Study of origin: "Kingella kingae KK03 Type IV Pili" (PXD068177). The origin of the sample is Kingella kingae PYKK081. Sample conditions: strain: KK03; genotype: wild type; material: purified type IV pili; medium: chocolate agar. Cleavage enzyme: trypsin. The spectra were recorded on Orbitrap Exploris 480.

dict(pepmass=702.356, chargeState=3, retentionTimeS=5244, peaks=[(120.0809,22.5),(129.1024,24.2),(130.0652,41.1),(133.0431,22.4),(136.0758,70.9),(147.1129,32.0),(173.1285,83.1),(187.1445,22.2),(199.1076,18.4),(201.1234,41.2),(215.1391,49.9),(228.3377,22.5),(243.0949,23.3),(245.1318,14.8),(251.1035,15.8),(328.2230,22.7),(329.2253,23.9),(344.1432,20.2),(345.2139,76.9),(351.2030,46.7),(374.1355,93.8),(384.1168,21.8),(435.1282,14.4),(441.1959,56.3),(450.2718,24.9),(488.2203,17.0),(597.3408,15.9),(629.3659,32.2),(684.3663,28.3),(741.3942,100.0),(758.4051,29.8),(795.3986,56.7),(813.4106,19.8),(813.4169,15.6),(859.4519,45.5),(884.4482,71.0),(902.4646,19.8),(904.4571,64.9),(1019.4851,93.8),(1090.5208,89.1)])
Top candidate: TVGVNGTTTAIADYGSFVGFK (confidence 99%)
PTMs: none
Molecular formula: C95H145N23O31
Monoisotopic mass: 2104.0477 Da
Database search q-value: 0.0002
Order taken from the database: T1-V2, G3-A10, G19-F20
Assigned peaks:
* 147.1129 = y1
* 351.2030 = y3
* 450.2718 = y4
* 597.3408 = y5
* 684.3663 = y6
* 741.3942 = y7
* 904.4571 = y8
* 1019.4851 = y9
* 1090.5208 = y10
* 201.1234 = b2
* 902.4646 = b10
* 129.1024 = y1-H2O
* 813.4106 = b9-H2O
* 884.4482 = b10-H2O
* 173.1285 = a2
* 120.0809 = imm. F
* 136.0758 = imm. Y